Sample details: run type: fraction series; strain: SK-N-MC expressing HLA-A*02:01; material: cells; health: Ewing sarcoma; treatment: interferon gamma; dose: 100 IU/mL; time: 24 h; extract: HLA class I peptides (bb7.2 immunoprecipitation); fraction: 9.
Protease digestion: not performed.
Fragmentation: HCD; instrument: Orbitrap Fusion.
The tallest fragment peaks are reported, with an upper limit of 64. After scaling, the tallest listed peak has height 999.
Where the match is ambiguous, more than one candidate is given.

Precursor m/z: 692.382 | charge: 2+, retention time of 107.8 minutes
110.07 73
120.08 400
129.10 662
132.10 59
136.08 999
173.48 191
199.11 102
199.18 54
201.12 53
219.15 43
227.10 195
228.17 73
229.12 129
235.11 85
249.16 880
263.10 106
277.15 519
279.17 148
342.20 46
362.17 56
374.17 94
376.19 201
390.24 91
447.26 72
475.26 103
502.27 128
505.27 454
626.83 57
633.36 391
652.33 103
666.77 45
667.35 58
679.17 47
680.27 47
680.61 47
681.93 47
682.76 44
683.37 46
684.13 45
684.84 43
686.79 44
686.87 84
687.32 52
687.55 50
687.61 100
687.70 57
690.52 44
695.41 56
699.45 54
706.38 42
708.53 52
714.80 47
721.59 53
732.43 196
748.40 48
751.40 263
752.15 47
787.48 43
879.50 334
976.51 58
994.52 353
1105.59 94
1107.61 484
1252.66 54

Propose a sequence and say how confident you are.
YLLDFVKPEFL, firm, 99%

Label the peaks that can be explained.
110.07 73 unknown
120.08 400 Imm-F
129.10 662 unknown
132.10 59 y1
136.08 999 Imm-Y
173.48 191 unknown
199.11 102 int(PE-CO)
199.18 54 unknown
201.12 53 int(LD-CO)
219.15 43 unknown
227.10 195 int(PE)
228.17 73 int(VK)
229.12 129 int(LD)
235.11 85 int(DF-CO)
249.16 880 a2
263.10 106 int(DF)
277.15 519 b2
279.17 148 y2
342.20 46 int(LLD)
362.17 56 int(DFV)
374.17 94 int(PEF)
376.19 201 int(LDF)
390.24 91 b3
447.26 72 unknown
475.26 103 int(LDFV)
502.27 128 int(KPEF)
505.27 454 b4
626.83 57 b10^2+
633.36 391 y5
652.33 103 b5
666.77 45 unknown
667.35 58 unknown
679.17 47 unknown
680.27 47 unknown
680.61 47 unknown
681.93 47 unknown
682.76 44 unknown
683.37 46 prec-H2O^2+
684.13 45 unknown
684.84 43 unknown
686.79 44 unknown
686.87 84 unknown
687.32 52 unknown
687.55 50 unknown
687.61 100 unknown
687.70 57 unknown
690.52 44 unknown
695.41 56 unknown
699.45 54 unknown
706.38 42 unknown
708.53 52 unknown
714.80 47 unknown
721.59 53 unknown
732.43 196 y6
748.40 48 unknown
751.40 263 b6
752.15 47 unknown
787.48 43 unknown
879.50 334 b7
976.51 58 y8-H2O
994.52 353 y8
1105.59 94 b9
1107.61 484 y9
1252.66 54 b10

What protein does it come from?
Anaphase-promoting complex subunit 1 (ANAPC1, Q9H1A4), residues 1394 to 1404.

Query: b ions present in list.
b2, b3, b4, b5, b6, b7, b9 and b10.

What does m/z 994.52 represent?
What appears at m/z 994.52 is y8, namely the last 8 residues (DFVKPEFL), charge 1+.